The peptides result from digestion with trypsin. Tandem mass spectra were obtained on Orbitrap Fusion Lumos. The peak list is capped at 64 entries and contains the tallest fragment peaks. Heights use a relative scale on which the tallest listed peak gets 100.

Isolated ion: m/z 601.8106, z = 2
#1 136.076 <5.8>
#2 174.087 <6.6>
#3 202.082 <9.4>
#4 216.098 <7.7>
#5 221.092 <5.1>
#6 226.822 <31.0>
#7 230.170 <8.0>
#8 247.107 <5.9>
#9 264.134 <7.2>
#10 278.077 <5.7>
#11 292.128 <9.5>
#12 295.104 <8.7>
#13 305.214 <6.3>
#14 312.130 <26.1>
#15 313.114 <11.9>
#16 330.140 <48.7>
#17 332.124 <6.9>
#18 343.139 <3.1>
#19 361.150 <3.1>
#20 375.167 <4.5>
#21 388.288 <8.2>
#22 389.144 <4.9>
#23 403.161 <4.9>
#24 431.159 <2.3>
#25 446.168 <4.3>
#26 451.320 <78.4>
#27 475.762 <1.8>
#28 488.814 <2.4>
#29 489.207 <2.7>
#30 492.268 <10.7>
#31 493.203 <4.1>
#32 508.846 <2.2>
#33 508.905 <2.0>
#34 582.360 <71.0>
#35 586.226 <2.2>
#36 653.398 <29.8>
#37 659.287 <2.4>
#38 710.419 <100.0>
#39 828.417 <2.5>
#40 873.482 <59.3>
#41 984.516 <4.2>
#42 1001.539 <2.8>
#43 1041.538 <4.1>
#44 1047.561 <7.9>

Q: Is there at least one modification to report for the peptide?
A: Yes. What should be reported: a TMTpro tag on K8.

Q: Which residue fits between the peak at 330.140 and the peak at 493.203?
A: The two peaks differ by 163.063; this matches tyrosine (Y), residue mass 163.063.

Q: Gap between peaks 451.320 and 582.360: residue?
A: The separation is 131.040, consistent with methionine (M) at residue mass 131.040.

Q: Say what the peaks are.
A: 451.320 y1, 582.360 y2, 653.398 y3, 710.419 y4, 873.482 y5, 1001.539 y6, 202.082 b2, 330.140 b3, 493.203 b4, 984.516 y6-NH3, 312.130 b3-H2O, 313.114 b3-NH3, 174.087 a2, 216.098 int. SQ, 221.092 int. YG, 264.134 int. QY-CO, 292.128 int. QY, 136.076 immonium Y, 305.214 whole tag

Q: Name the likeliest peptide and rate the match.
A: NSQYGAMK(tmtpro)
Conf.: 0.99